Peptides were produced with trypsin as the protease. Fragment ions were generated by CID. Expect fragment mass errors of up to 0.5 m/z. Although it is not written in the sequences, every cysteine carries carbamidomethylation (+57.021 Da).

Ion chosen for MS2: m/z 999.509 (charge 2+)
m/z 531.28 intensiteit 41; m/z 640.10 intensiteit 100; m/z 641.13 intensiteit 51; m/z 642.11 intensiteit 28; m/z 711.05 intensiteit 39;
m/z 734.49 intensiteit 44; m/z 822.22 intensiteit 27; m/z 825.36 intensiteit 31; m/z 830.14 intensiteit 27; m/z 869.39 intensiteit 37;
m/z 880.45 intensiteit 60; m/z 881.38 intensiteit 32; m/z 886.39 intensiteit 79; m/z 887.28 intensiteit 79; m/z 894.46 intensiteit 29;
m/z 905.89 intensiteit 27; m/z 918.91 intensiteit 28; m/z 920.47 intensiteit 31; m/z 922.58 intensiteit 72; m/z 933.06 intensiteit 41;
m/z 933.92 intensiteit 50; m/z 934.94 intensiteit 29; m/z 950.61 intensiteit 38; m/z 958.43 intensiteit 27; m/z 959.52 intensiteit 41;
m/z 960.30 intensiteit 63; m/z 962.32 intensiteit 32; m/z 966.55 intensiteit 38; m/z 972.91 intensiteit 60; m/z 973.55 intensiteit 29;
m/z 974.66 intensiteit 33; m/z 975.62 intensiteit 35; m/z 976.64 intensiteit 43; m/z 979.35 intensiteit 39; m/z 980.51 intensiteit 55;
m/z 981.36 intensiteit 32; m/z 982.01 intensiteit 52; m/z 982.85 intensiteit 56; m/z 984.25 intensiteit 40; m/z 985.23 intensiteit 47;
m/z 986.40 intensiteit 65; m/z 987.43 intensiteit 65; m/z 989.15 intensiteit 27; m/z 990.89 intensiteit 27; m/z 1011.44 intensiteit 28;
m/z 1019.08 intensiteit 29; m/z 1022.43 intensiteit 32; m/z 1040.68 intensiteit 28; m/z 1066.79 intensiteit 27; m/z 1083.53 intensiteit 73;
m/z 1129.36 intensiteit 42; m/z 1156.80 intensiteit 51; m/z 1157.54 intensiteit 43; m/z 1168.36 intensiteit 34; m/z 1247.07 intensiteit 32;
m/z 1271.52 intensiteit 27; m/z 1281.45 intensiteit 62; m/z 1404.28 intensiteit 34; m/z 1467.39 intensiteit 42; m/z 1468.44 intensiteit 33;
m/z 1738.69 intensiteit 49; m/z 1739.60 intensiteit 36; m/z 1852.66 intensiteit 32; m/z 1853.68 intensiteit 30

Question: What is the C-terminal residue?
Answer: K = lysine.

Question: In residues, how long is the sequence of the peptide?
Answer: It has 17 residues.

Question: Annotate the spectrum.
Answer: 531.28 is y5; 986.40 is y8; 822.22 is y14^2; 886.39 is y15^2; 640.10 is b6; 711.05 is b7; 1168.36 is b10; 1281.45 is b11; 1467.39 is b12; 1738.69 is b15; 641.13 is b6 isotope; 1468.44 is b12 isotope; 1739.60 is b15 isotope

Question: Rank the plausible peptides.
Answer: [-17.0265]-QDEVNAAWDRLWSLALK (0.99)